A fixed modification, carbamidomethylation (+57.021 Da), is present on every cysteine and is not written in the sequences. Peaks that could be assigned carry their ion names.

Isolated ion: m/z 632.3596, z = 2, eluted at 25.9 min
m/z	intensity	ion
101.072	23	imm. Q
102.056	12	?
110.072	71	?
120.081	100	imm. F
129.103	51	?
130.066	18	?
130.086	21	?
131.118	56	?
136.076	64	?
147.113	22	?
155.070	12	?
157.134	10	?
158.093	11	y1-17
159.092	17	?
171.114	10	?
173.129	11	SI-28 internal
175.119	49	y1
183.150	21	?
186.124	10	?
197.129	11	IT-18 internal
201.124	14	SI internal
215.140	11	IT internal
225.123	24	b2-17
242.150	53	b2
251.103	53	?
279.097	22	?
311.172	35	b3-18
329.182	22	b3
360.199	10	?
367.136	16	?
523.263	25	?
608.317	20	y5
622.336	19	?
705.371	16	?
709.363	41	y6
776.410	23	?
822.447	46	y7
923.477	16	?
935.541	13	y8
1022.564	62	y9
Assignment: LQSIITSAFQR - 99%
Elemental formula: C56H94N16O17
Precursor error: +5.0 ppm
Explained intensity: 48%
Cleavages seen: 6 of 10
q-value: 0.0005
Source protein: Glutamate dehydrogenase (gdhA, A0A0K2G876)
Position in protein: 373-383

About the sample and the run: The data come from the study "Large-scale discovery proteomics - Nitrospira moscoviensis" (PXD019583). Source organism: Nitrospira moscoviensis. Experimental condition: strain: M-1; genome: NZ_CP011801.1; material: cells; medium: NOB mineral salts medium with nitrite; setting: membrane bioreactor, steady state; extract: membrane protein fraction (DDM solubilised). Peptides were generated by digestion with trypsin. Recorded on Q Exactive.